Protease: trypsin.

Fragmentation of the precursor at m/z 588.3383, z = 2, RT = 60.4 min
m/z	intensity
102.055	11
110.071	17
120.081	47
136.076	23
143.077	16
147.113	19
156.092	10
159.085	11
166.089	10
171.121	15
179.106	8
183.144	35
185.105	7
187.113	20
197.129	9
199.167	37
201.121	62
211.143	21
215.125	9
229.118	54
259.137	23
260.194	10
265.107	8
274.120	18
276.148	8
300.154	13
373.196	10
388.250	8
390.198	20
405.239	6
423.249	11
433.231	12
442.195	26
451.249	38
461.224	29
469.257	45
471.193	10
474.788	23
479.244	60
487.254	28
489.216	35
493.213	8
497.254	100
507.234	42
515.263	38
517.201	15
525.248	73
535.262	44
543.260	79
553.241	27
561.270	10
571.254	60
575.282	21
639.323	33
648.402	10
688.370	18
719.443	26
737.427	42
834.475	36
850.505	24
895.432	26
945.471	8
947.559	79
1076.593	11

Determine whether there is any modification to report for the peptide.
Modifications to report: none.

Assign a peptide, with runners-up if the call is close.
1. VELDALFQIK - 0.99

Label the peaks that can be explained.
947.559 [y8], 201.121 [a2], 229.118 [b2], 120.081 [F immonium], 834.475 [y7], 719.443 [y6], 147.113 [y1], 300.154 [internal LDA], 102.055 [E immonium], 1076.593 [y9], 260.194 [y2], 648.402 [y5], 388.250 [y3]

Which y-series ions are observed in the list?
y1, y2, y3, y5, y6, y7, y8 and y9.

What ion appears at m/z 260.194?
The identity of the m/z 260.194 peak is y2: the last 2 residues (IK), charge 1+.

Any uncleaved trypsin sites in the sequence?
Missed cleavages: none.